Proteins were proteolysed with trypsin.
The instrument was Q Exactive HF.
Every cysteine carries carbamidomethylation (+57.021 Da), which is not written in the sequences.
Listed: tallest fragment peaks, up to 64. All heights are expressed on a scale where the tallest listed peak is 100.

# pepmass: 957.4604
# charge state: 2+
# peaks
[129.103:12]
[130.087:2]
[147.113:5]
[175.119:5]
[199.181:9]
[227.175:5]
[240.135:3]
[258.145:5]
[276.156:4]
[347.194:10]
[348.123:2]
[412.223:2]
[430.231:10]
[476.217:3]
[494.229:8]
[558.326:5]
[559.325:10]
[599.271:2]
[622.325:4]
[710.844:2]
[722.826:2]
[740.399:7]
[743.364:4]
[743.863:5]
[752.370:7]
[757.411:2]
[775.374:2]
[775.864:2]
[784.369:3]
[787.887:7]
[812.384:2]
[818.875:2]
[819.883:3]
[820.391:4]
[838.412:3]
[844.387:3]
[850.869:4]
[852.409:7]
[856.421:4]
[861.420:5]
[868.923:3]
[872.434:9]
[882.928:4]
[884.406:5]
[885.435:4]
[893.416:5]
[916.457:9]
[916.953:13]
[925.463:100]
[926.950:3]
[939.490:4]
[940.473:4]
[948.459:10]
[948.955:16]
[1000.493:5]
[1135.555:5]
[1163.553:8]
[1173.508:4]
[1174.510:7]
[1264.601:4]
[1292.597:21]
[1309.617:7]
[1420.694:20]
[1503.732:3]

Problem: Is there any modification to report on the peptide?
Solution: Yes, the peptide is modified: oxidation on M12.

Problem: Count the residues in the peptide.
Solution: Residues: 15.

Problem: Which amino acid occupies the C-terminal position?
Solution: Lysine, written K.

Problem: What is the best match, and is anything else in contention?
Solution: ILNEMRDQYEKM[Oxidation]AEK
Confidence: very strong

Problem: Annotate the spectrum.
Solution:
  925.463 p-CH4SO++
  1292.597 b10
  1420.694 b11
  948.955 p-NH3++
  129.103 y1-H2O
  347.194 y3
  430.231 y4-CH4SO
  948.459 p-H2O++
  199.181 a2
  872.434 b7
  494.229 y4
  1163.553 b9
  147.113 y1
  558.326 y5-CH4SO
  1000.493 b8
  258.145 y2-H2O
  884.406 b14++
  1135.555 a9
  227.175 b2
  820.391 b13++ iso1
  276.156 y2
  1264.601 a10
  622.325 y5
  1503.732 b12-CH4SO
  476.217 y4-H2O
  819.883 b13++
  784.369 b12++
  844.387 y13++
  722.826 y11++
  757.411 b6
  775.864 b12-NH3++
  130.087 y1-NH3
  348.123 int(M[Oxidation]AE)
  710.844 b11++